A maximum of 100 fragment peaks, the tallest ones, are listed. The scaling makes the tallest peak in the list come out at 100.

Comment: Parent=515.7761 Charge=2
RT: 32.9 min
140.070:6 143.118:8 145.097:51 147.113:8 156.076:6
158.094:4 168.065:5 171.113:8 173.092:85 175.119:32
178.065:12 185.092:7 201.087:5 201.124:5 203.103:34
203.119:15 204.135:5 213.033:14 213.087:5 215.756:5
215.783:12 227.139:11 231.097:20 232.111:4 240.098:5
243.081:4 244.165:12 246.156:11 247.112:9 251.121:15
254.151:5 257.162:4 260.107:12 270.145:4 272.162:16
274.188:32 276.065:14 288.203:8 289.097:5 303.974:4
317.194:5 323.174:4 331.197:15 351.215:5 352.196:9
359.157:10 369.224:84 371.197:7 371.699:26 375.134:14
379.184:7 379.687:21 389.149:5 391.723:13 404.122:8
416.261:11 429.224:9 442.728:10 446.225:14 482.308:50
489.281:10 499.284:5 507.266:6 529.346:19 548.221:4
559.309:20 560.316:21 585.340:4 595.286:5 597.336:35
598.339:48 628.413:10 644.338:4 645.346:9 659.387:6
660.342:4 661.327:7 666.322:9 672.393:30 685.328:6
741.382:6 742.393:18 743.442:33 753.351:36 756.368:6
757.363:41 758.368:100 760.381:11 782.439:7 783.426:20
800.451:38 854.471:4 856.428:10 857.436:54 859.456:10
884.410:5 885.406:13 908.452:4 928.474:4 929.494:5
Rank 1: TEQLIDSPK (99%)
PTMs: none; Monoisotopic mass: 1029.5342 Da; Error: +3.3 ppm; Matched intensity: 17%; Bonds covered: 8 of 8; Protein's organism: Bos taurus; Measured neutral mass: 1029.538 Da
Ions assigned: 147.113 -> y1+; 203.103 -> a2+; 213.087 -> b2-H2O+; 227.139 -> y2-NH3+; 231.097 -> b2+; 244.165 -> y2+; 331.197 -> y3+; 359.157 -> b3+; 391.723 -> y7-H2O++; 446.225 -> y4+; 507.266 -> precursor-NH3++; 559.309 -> y5+; 672.393 -> y6+; 782.439 -> y7-H2O+; 783.426 -> y7-NH3+; 800.451 -> y7+; 929.494 -> y8+
Looks chimeric with: TAVC[Carbamidomethyl]DIPPR, 2+, precursor 514.76. Ions: 173.092 -> b2+; 175.119 -> y1+; 272.162 -> b3+; 369.224 -> y3+; 482.308 -> y4+; 597.336 -> y5+; 757.363 -> y6+

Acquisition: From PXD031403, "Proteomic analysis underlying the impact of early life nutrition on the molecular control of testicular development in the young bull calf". The biological material was derived from Bos taurus. Holstein bull calves were fed a high or moderate plane of nutrition for the first 12 weeks of life. Testes parenchyma proteomes were compared to see how early life nutrition affects testicular development. The sample: material: testes parenchyma. The proteins had been digested by trypsin. MS instrument: Q Exactive | fragmentation: HCD.